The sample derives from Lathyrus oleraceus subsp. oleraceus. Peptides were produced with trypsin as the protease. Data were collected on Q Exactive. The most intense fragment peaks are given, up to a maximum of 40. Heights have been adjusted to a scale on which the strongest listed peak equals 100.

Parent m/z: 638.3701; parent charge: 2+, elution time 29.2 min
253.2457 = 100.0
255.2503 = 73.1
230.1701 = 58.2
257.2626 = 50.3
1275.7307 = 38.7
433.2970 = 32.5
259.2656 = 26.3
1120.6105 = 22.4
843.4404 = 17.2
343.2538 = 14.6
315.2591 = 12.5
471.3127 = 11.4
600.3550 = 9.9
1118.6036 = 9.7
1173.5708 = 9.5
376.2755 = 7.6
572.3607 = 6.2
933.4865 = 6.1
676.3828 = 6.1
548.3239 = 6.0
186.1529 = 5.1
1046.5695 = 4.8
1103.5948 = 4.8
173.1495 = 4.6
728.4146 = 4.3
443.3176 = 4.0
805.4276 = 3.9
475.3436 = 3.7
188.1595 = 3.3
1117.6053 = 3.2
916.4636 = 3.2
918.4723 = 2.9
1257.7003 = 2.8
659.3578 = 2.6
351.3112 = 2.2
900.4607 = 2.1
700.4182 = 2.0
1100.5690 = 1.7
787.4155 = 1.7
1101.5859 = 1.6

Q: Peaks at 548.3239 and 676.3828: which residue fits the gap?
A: Gap 128.0589: glutamine (Q), residue mass 128.0586.

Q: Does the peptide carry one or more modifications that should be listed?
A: Yes, it bears a TMT 6/10/11-plex tag on the N-terminus and a TMT 6/10/11-plex tag on K7.

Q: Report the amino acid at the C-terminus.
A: K, that is, lysine.

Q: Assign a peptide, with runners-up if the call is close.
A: (tmt)-LQEQDGK(tmt)
Conf.: near certain

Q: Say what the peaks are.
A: 230.1701 [cleaved tag], 315.2591 [a1], 343.2538 [b1], 376.2755 [y1], 433.2970 [y2], 443.3176 [a2], 471.3127 [b2], 548.3239 [y3], 572.3607 [a3], 600.3550 [b3], 659.3578 [y4-NH3], 676.3828 [y4], 700.4182 [a4], 728.4146 [b4], 787.4155 [y5-H2O], 805.4276 [y5], 843.4404 [b5], 900.4607 [b6], 916.4636 [y6-NH3], 933.4865 [y6], 1275.7307 [p]

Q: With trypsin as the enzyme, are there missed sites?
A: It has none.

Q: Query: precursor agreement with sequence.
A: Calculated m/z 638.3691 implies an error of +1.6 ppm.

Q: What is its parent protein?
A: Poly [ADP-ribose] polymerase (KIW84_074439, A0A9D4VTX5, Pisum sativum), residues 319 to 325.

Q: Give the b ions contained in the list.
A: b1, b2, b3, b4, b5 and b6.